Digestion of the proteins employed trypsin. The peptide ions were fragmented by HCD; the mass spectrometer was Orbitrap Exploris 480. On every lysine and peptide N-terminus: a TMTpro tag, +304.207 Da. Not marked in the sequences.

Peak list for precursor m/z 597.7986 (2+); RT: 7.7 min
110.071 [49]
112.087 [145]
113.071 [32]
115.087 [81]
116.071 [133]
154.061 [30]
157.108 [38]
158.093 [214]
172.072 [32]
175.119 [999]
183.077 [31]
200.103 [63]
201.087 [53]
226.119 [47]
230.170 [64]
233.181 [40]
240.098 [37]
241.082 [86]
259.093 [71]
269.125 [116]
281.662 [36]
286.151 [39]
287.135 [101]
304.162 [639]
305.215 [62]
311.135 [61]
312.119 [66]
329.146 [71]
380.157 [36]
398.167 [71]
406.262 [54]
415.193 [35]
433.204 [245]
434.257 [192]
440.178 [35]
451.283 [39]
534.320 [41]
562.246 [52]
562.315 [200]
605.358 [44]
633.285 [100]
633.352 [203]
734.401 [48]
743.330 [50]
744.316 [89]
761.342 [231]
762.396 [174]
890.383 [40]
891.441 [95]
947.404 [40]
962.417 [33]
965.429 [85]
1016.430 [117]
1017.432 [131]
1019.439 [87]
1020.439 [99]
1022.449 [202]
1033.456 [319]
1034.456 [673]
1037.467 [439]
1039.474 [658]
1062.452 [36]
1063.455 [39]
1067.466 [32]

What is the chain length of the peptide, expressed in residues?
7 amino acid residues.

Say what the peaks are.
y1	175.119
y2	304.162
y3	433.204
y4	562.246
y5	633.285
y6	761.342
b1	434.257
b2	562.315
b3	633.352
b4	762.396
b5	891.441
y1-H2O	157.108
y1-NH3	158.093
y2-H2O	286.151
y2-NH3	287.135
y3-H2O	415.193
y6-H2O	743.330
y6-NH3	744.316
a1	406.262
a2	534.320
a3	605.358
a4	734.401
int(AE-H2O)	183.077
int(QA)	200.103
int(AE)	201.087
int(EE-H2O)	241.082
int(EE)	259.093
int(QAE-H2O)	311.135
int(QAE)	329.146
imm(R-NH3)	112.087
whole tag	305.215

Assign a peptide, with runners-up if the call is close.
EQAEEER
Assignment confidence: 99%
Alternative assignments: none